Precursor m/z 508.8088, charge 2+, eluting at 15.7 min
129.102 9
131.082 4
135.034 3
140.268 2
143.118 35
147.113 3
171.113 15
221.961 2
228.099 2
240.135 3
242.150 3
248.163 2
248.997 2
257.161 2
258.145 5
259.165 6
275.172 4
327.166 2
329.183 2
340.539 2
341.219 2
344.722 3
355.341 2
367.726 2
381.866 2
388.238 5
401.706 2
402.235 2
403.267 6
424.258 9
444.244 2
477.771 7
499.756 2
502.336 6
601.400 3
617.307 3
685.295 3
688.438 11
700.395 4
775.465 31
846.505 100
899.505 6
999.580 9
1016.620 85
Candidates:
- AVASSVVKQK (0.99)
Modifications: none | Calculated mass: 1015.6026 Da | Source protein: Histone deacetylase 7 (HDAC7, Q8WUI4) | Location: 79-88 | Protein's organism: Homo sapiens | Measured neutral mass: 1015.603 Da | Residues whose order the peaks leave open: A1-V2
Peak assignments: 129.102 y1-H2O, 143.118 a2, 147.113 y1, 171.113 b2, 242.150 b3, 257.161 y2-H2O, 258.145 y2-NH3, 275.172 y2, 329.183 b4, 344.722 y6++, 388.238 y7++, 403.267 y3, 502.336 y4, 601.400 y5, 688.438 y6, 775.465 y7, 846.505 y8

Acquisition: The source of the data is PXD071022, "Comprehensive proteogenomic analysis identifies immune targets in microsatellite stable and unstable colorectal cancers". The sample derives from Homo sapiens. Sample details: material: primary tumor tissue (colon); clinical group: gastrointestinal stromal tumor; extract: HLA class I peptides (W6/32 immunoprecipitation). Digestion enzyme: none used. What were the spectra measured on? Orbitrap Ascend.